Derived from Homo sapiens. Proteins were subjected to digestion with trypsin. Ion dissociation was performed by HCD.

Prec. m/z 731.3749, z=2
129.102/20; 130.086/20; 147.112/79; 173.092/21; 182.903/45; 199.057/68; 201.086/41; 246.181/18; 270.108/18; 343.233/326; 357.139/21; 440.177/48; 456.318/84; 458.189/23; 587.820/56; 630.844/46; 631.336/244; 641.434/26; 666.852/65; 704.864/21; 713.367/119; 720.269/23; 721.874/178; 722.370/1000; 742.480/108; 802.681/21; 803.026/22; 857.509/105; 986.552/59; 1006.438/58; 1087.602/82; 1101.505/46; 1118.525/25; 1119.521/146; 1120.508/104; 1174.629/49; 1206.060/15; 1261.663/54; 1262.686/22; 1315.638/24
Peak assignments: y1 +K (147.112), y2 +V (246.181), y3 +P (343.233), y4 +L (456.318), y6 +GK (641.434), y7 +T (742.480), y8 +D (857.509), y9 +Q[Deamidated] (986.552), y10 +T (1087.602), y11 +S (1174.629), y11++ (587.820), y12 +S (1261.663), y12++ (631.336), y13++ +A (666.852), b2 +EA (201.086), b7 (720.269), b10 +TGK (1006.438), b11 +L (1119.521), b13 +PV (1315.638), y1-H2O (129.102), y1-NH3 (130.086), b3-H2O (270.108), b4-H2O (357.139), b5-H2O (458.189), b11-H2O (1101.505), a2 (173.092), parent-H2O++ (722.370)
Interpretation: EASSTQ[Deamidated]DTGKLPVK
How sure: 99%
Competing matches: none in contention
Molecular formula: C61H104N16O25
Calculated mass: 1460.7359 Da
Error: -0.4 ppm
From protein: Tyrosine-protein kinase CSK (CSK, P41240)
Position in protein: 338-351
Protein's organism: Homo sapiens